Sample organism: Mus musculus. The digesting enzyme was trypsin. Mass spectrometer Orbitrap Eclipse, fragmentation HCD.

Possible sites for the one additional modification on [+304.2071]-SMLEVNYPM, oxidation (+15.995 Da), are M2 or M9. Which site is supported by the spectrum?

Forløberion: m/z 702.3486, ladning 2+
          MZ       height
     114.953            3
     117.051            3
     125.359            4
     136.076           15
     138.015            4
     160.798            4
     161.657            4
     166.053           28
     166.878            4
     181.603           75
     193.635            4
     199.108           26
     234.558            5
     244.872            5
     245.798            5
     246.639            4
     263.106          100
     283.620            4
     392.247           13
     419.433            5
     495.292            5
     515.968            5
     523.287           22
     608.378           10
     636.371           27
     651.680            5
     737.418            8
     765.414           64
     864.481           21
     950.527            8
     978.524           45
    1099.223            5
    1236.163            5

The modification sits at M9, so the peptide is [+304.2071]-SMLEVNYPM[+15.9949]. A modification at M9 accounts for y2 at 263.106, b4 at 765.414 and b6 at 978.524, whereas one at M2 does not.

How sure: high
Peak assignments: 166.053 is y1 +M[+15.9949], 263.106 is y2 +P, 392.247 is b1 +[+304.2071]-S, 523.287 is b2 +M, 636.371 is b3 +L, 765.414 is b4 +E, 864.481 is b5 +V, 978.524 is b6 +N, 199.108 is y2-CH4SO, 495.292 is a2, 608.378 is a3, 737.418 is a4, 950.527 is a6, 136.076 is immonium Y